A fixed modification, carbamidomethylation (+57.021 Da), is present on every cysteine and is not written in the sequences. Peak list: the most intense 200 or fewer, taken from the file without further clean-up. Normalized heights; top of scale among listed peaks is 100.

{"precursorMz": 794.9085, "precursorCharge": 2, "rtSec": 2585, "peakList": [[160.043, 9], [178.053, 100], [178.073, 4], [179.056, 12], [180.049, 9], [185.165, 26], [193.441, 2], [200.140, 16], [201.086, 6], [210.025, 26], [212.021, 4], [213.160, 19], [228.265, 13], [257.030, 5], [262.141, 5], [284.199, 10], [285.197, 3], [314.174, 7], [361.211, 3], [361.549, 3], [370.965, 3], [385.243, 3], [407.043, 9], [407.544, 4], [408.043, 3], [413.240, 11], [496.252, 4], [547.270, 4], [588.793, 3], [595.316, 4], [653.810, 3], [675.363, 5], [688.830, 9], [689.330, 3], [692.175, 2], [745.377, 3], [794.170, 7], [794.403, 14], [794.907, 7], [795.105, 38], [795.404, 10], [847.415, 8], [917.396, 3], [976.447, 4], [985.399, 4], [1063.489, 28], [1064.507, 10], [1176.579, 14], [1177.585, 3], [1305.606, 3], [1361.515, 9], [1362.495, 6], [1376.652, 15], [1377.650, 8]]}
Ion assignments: 262.141 -> y2, 361.211 -> y3, 547.270 -> y5, 675.363 -> y6, 847.415 -> y8, 976.447 -> y9, 1063.489 -> y10, 1176.579 -> y11, 588.793 -> y11++, 1305.606 -> y12, 1376.652 -> y13, 688.830 -> y13++, 745.377 -> y14++, 213.160 -> b2, 284.199 -> b3, 413.240 -> b4, 185.165 -> a2, 385.243 -> a4, 794.907 -> precursor++, 314.174 -> internal IAE, 689.330 -> y13++ 13C, 795.404 -> precursor++ 13C, 1177.585 -> y11 13C, 1377.650 -> y13 13C
Best candidate: VIAEISEGDKADVDK
P(correct): 99%
Next best: n/a
Explained intensity: 39%; Order not fixed by the main ion series: G8-D9, A11-D12, D14-K15

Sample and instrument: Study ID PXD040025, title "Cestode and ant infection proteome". The sample originates from Temnothorax nylanderi. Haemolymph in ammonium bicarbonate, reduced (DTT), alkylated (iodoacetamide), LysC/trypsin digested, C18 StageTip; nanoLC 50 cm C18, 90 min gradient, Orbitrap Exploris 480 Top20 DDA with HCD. The proteins were cleaved with trypsin. Fragmentation mode: HCD.